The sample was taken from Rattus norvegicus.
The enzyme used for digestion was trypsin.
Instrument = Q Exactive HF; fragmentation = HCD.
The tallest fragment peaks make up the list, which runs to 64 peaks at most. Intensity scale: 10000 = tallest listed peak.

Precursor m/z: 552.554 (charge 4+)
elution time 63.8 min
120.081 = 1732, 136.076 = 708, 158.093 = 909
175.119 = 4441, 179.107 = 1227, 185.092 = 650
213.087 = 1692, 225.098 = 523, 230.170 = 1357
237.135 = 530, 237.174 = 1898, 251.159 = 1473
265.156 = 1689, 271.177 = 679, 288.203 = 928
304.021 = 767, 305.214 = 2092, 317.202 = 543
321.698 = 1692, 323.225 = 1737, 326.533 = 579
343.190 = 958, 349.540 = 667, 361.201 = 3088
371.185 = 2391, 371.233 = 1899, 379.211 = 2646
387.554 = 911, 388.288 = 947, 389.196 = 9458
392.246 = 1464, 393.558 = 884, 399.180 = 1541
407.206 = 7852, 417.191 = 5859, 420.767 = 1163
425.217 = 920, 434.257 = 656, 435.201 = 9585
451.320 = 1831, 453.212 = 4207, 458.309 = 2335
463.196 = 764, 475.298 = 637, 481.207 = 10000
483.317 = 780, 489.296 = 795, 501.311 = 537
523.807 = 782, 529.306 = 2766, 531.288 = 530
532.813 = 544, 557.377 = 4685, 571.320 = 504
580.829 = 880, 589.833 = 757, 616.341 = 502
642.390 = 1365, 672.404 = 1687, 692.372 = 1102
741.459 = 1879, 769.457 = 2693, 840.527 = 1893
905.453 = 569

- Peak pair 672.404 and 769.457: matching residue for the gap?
  A residue mass of 97.053, that of proline (P), matches the observed gap of 97.053.

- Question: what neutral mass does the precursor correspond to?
  2206.187 Da, from (m/z − 1.00728) × 4.

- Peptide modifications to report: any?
  Yes. To be listed: a TMTpro tag on the N-terminus.

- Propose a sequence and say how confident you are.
  [TMTpro]-SHLVVHSNMEPDVGLLR
ID confidence: very strong

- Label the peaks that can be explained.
  y1-NH3 158.093; y1 175.119; b2^2+ 265.156; y2-NH3 271.177; y2 288.203; cleaved tag 305.214; b3^2+ 321.698; b6^3+ 326.533; b4^2+ 371.233; b1 392.246; b8^3+ 393.558; b5^2+ 420.767; y4 458.309; b6^2+ 489.296; a2 501.311; b7-H2O^2+ 523.807; b2 529.306; b7^2+ 532.813; y5 557.377; b8-H2O^2+ 580.829; b8^2+ 589.833; b3 642.390; y6 672.404; b4 741.459; y7 769.457; b5 840.527

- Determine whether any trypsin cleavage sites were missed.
  Missed sites: 0.

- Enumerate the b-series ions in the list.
  b1, b2, b3, b4, b5, b6, b7 and b8.

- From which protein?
  60 kDa lysophospholipase (Aspg, O88202), residues 226 to 242.

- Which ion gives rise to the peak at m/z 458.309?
  The m/z 458.309 peak is y4, meaning the last 4 residues (GLLR), charge 1+.